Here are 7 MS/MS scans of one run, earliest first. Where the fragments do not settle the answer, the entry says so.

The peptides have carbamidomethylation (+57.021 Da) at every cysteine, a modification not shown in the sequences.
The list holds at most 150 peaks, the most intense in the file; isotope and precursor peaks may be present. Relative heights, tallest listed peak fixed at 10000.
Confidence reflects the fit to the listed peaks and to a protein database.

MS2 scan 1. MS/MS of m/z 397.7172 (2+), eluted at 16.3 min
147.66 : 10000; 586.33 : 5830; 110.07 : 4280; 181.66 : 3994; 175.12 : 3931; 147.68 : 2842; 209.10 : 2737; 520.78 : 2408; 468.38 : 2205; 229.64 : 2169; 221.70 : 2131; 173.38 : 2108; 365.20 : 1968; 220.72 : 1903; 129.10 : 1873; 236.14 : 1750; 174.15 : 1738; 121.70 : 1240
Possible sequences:
1. AHGPVASR (confidence 85%)
2. other (confidence 15%)
Assignments:
m/z 586.33: y6
m/z 110.07: imm H
m/z 175.12: y1
m/z 209.10: b2

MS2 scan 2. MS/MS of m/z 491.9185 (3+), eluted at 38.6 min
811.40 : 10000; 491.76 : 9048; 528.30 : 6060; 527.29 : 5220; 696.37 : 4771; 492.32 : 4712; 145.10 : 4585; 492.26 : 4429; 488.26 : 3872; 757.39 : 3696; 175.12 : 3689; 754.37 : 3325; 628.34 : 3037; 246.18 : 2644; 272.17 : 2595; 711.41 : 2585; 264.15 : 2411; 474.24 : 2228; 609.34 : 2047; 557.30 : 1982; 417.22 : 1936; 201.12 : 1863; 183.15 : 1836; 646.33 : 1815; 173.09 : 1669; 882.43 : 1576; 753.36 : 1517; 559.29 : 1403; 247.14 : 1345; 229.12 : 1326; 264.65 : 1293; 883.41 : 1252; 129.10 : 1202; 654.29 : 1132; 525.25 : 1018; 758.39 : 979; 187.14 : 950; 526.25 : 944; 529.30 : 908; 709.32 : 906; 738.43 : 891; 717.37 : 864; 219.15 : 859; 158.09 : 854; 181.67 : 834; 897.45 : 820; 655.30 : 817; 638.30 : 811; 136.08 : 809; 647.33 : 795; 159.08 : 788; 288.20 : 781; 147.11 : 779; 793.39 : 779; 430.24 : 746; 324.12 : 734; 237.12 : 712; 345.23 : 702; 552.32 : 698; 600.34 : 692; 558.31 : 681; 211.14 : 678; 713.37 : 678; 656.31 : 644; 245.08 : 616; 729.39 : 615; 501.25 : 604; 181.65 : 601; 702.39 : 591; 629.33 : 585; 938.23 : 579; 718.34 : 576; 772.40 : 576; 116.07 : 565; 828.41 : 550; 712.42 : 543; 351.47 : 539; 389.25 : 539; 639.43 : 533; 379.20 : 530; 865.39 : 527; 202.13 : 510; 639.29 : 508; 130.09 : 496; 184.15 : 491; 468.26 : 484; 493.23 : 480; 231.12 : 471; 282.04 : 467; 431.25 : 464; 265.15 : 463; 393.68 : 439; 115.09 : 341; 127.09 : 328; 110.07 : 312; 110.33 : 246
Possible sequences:
1. RDLTAAEASAAANGR (confidence 99%)
Assignments:
m/z 811.40: b8-NH3
m/z 488.26: y5
m/z 757.39: b7
m/z 175.12: y1
m/z 628.34: b6
m/z 557.30: b5
m/z 417.22: y4
m/z 646.33: y7
m/z 559.29: y6
m/z 758.39: b7 isotope
m/z 717.37: y8
m/z 158.09: y1-NH3
m/z 897.45: b9-H2O
m/z 647.33: y7 isotope
m/z 600.34: a6
m/z 558.31: b5 isotope
m/z 729.39: a7
m/z 828.41: b8
m/z 379.20: b7++
m/z 468.26: b4-H2O

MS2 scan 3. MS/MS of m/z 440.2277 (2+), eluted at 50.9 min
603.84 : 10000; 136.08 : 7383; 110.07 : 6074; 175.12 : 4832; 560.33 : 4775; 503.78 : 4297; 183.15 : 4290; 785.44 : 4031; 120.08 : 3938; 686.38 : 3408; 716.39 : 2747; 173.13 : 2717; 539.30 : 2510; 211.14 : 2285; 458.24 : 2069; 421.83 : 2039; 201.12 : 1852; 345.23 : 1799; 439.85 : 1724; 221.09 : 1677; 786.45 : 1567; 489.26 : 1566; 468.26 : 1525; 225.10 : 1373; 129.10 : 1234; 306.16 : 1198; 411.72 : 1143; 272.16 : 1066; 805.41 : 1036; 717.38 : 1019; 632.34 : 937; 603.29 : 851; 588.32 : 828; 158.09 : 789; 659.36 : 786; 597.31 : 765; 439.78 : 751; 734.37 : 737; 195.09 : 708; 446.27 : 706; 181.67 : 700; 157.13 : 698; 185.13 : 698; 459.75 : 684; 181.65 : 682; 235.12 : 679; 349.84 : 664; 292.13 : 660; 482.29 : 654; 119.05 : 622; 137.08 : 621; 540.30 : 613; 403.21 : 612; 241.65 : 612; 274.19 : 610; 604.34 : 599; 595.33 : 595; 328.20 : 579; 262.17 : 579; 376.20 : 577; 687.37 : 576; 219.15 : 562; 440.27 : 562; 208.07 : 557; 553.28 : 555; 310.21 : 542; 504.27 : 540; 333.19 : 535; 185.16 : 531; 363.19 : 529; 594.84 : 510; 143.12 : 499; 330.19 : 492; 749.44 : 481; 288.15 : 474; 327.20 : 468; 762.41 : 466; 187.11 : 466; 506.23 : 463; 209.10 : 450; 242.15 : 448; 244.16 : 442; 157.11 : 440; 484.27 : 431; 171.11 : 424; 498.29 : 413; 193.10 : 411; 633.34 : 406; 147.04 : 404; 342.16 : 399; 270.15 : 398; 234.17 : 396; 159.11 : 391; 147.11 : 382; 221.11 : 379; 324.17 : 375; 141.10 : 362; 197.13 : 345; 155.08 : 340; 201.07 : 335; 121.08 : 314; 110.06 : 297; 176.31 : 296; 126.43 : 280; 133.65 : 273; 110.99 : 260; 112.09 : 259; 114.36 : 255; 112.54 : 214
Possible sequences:
1. YGAVWQR (confidence 98%)
Assignments:
m/z 136.08: imm Y
m/z 175.12: y1
m/z 716.39: y6
m/z 221.09: b2
m/z 489.26: y3
m/z 717.38: y6 isotope
m/z 588.32: y4
m/z 158.09: y1-NH3
m/z 659.36: y5
m/z 292.13: b3
m/z 137.08: imm Y isotope
m/z 157.11: y1-H2O
m/z 193.10: a2
m/z 112.09: imm R-NH3
Probable second peptide in the scan: VSHPIVFGHAVR, 3+, precursor 440.25. Ions: b2 187.11, y2 274.19, b3 324.17, y3 345.23, y4 482.29, y6 686.38, y7 785.44

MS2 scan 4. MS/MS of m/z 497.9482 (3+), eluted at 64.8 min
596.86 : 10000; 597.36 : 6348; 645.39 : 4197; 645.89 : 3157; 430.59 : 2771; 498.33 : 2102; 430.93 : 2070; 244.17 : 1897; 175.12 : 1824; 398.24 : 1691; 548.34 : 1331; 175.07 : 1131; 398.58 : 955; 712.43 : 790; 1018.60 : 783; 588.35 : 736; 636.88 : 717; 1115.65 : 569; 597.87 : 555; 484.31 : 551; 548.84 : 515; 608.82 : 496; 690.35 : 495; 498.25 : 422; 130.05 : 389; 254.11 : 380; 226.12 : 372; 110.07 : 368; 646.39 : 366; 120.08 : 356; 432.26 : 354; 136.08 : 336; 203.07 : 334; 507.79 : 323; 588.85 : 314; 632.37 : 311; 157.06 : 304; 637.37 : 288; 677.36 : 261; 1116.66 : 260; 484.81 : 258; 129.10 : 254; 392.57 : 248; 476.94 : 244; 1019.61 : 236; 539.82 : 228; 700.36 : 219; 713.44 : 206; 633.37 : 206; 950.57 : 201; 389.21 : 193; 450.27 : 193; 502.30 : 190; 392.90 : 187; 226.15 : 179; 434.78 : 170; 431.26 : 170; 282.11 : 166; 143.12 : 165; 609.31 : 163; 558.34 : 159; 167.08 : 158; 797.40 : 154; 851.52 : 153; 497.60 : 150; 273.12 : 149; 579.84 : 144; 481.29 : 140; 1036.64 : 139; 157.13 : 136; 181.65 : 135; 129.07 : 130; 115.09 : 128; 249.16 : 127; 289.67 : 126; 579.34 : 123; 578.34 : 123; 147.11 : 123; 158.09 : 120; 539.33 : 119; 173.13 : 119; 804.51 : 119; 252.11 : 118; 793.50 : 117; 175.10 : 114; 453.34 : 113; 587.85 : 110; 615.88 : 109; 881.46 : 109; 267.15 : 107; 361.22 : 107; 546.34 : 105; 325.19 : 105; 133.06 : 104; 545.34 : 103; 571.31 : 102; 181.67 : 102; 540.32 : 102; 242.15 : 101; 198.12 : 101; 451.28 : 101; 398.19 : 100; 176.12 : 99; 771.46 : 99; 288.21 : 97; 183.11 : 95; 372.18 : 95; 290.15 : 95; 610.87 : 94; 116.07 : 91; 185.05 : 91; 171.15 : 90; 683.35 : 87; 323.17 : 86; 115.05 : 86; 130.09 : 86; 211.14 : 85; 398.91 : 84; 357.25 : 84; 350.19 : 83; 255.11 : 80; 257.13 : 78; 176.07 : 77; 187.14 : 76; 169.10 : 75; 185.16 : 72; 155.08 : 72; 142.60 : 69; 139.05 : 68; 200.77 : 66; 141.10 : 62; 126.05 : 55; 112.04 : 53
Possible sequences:
1. DSPPQVRPLIVDR (confidence 99%)
Assignments:
m/z 596.86: y10++
m/z 597.36: y10++ isotope
m/z 645.39: y11++
m/z 645.89: y11++ isotope
m/z 430.59: y11+++
m/z 430.93: y11+++ isotope
m/z 175.12: y1
m/z 398.24: y10+++
m/z 548.34: y9++
m/z 175.07: a2
m/z 398.58: y10+++ isotope
m/z 712.43: y6
m/z 588.35: y10-NH3++
m/z 636.88: y11-NH3++
m/z 597.87: y10++ 2nd isotope
m/z 484.31: y8++
m/z 548.84: y9++ isotope
m/z 226.12: internal PQ
m/z 646.39: y11++ 2nd isotope
m/z 203.07: b2
m/z 588.85: y10-NH3++ isotope
m/z 637.37: y11-NH3++ isotope
m/z 484.81: y8++ isotope
m/z 539.82: y9-NH3++
m/z 713.44: y6 isotope
m/z 950.57: y8-NH3
m/z 389.21: y3
m/z 502.30: y4
m/z 431.26: y11+++ 2nd isotope
m/z 282.11: b3-H2O
m/z 851.52: y7-NH3
m/z 273.12: y2-NH3
m/z 578.34: internal PPQVR
m/z 158.09: y1-NH3
m/z 539.33: y9-H2O++
m/z 587.85: y10-H2O++
m/z 325.19: internal PQV
m/z 198.12: internal PQ-CO
m/z 176.12: y1 isotope
m/z 372.18: y3-NH3
m/z 290.15: y2
m/z 185.05: b2-H2O
m/z 323.17: internal PPQ
m/z 211.14: internal PL
m/z 398.91: y10+++ 2nd isotope
m/z 176.07: a2 isotope
Probable second peptide in the scan: LTGKDTELSLASVR, 3+, precursor 497.28. Ions: y3 361.22, y4 432.26, y5 545.34, y6 632.37

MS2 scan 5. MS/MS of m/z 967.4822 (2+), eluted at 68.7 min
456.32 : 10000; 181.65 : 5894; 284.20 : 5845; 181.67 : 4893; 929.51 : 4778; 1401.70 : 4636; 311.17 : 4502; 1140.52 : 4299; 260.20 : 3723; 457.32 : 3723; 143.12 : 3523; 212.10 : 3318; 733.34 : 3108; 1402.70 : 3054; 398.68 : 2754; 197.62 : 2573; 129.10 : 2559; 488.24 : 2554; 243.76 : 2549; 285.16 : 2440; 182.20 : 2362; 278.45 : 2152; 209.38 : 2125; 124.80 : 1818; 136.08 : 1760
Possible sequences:
1. GIIANPNCTTM[+15.9949]AAM[+15.9949]PVLK (confidence 60%)
2. other (confidence 40%)
Assignments:
m/z 456.32: y4
m/z 284.20: b3
m/z 929.51: y9-CH4SO
m/z 260.20: y2
m/z 457.32: y4 isotope
m/z 143.12: a2
m/z 733.34: y13++
m/z 129.10: y1-H2O

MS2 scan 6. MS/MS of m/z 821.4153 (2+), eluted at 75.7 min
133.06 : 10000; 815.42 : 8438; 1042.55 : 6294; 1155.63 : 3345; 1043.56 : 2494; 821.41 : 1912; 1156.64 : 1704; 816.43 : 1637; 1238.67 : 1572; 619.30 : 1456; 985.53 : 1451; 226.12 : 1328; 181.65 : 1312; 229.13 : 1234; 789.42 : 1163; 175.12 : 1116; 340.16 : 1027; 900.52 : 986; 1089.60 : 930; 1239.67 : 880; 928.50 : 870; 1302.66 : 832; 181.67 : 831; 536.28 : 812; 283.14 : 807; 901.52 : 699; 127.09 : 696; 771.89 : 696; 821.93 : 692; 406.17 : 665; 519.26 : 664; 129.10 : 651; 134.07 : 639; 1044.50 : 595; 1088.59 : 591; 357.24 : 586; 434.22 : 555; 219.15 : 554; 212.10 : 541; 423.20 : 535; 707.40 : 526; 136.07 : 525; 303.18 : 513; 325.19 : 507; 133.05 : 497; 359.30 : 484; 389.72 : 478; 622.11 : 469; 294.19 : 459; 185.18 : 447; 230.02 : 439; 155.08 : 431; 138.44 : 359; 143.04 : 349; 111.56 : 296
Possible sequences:
1. GPGQM[+15.9949]LGGLPVGQMGAR (confidence 99%)
Assignments:
m/z 815.42: y8
m/z 1042.55: y11
m/z 1155.63: y12
m/z 1043.56: y11 isotope
m/z 821.41: prec++
m/z 1156.64: y12 isotope
m/z 816.43: y8 isotope
m/z 1238.67: y13-CH4SO
m/z 619.30: y6
m/z 985.53: y10
m/z 229.13: y2-NH3
m/z 789.42: prec-CH4SO++
m/z 175.12: y1
m/z 340.16: b4
m/z 1239.67: y13-CH4SO isotope
m/z 928.50: y9
m/z 1302.66: y13
m/z 536.28: b6-CH4SO
m/z 283.14: internal PGQ
m/z 127.09: a2
m/z 434.22: y4
m/z 212.10: b3
m/z 325.19: internal GGLP
m/z 155.08: b2

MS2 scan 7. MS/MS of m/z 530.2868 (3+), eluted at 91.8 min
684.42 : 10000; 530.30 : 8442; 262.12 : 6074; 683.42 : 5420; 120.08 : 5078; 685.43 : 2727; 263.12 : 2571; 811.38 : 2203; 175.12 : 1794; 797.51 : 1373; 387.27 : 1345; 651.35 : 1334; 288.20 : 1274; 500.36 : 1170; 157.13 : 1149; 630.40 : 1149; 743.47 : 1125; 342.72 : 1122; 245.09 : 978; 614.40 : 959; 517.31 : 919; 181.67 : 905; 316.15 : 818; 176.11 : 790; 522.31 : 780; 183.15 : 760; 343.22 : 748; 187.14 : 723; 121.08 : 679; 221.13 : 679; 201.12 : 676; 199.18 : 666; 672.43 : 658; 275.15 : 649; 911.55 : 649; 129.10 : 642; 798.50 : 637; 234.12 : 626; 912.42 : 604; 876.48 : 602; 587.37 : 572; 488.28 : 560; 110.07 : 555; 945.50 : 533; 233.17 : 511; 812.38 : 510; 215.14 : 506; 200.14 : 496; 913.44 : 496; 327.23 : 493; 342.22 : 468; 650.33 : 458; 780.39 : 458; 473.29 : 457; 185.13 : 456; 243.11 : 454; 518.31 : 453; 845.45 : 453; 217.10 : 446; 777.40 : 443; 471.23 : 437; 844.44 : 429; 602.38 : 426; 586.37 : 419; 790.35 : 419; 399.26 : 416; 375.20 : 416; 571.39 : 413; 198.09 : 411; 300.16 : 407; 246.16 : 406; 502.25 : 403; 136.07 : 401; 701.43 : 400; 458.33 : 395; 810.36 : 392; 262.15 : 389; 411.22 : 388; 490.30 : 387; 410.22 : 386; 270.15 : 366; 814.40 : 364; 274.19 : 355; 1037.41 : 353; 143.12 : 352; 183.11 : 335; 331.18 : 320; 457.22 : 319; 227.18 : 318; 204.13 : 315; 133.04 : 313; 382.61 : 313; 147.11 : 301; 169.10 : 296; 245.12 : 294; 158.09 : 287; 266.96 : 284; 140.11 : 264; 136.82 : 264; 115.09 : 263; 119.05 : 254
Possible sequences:
1. QNVFLDGNSNLVLR (confidence 99%)
Assignments:
m/z 683.42: y6-H2O
m/z 120.08: imm F
m/z 175.12: y1
m/z 387.27: y3
m/z 288.20: y2
m/z 500.36: y4
m/z 614.40: y5
m/z 121.08: imm F isotope
m/z 342.22: y6-H2O++
m/z 243.11: b2
m/z 471.23: b4-H2O
m/z 701.43: y6
m/z 158.09: y1-NH3

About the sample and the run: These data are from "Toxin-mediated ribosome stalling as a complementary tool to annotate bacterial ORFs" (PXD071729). In terms of species, the sample is from Mycobacterium tuberculosis H37Rv. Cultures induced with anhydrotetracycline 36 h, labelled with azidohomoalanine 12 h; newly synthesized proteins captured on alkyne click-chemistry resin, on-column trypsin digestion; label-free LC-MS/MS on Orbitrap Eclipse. Proteins were subjected to digestion with trypsin. The instrument in this experiment was Orbitrap Eclipse.